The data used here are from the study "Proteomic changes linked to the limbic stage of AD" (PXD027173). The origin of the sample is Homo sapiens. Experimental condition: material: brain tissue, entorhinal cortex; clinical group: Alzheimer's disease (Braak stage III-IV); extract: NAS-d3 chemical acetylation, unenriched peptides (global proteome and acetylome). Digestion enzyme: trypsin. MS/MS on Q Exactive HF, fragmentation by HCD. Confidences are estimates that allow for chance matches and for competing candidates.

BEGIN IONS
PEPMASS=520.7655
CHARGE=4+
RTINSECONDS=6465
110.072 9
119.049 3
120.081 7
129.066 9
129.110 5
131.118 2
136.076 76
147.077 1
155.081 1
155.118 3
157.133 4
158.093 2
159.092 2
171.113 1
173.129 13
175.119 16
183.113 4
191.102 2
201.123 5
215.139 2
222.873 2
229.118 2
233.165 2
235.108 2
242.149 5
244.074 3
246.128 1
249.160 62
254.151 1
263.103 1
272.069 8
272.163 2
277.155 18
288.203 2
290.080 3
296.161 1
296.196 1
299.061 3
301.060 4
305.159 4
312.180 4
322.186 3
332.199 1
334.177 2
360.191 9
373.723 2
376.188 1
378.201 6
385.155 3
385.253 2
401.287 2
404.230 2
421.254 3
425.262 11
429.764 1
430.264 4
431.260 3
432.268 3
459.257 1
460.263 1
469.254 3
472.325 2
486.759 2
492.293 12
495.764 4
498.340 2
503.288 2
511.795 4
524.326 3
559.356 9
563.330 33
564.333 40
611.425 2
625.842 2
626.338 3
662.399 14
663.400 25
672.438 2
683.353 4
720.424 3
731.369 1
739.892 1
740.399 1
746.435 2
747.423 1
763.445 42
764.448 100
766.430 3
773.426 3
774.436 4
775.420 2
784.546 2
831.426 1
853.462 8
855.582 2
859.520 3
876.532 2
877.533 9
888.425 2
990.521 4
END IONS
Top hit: EC[Carbamidomethyl]LQALDFLHSNQVIHR
Match probability: 90%
Formula: C90H142N28O27S; Theoretical neutral mass: 2079.0320 Da; Error: +0.4 ppm; Matched intensity: 14%; Bonds covered: 12 of 16; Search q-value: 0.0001; From protein: Serine/threonine-protein kinase PAK 3 (PAK3, O75914); Protein's organism: Homo sapiens; Measured neutral mass: 2079.033 Da; Residues the ladder does not order: E1-C2, L3-Q4, F8-L9, N12-Q13
Marked peaks: 110.07 is H immonium; 120.08 is F immonium; 158.09 is y1-NH3; 175.12 is y1; 272.07 is b2-H2O; 290.08 is b2; 312.18 is y2; 385.16 is b3-H2O; 425.26 is y3; 486.76 is y8-H2O²⁺; 495.76 is y8²⁺; 524.33 is y4; 625.84 is y10²⁺; 626.34 is y10²⁺ M+1; 683.35 is y11²⁺; 739.89 is y12²⁺; 740.40 is y12²⁺ M+1; 766.43 is y6; 775.42 is y13²⁺; 853.46 is y7; 990.52 is y8
Likely interfering peptide: YLTVAAVFR/2 at m/z 520.30, with 277.16 is b2; 322.19 is y2; 378.20 is b3; 421.25 is y3; 492.29 is y4; 563.33 is y5; 662.40 is y6; 763.45 is y7; 876.53 is y8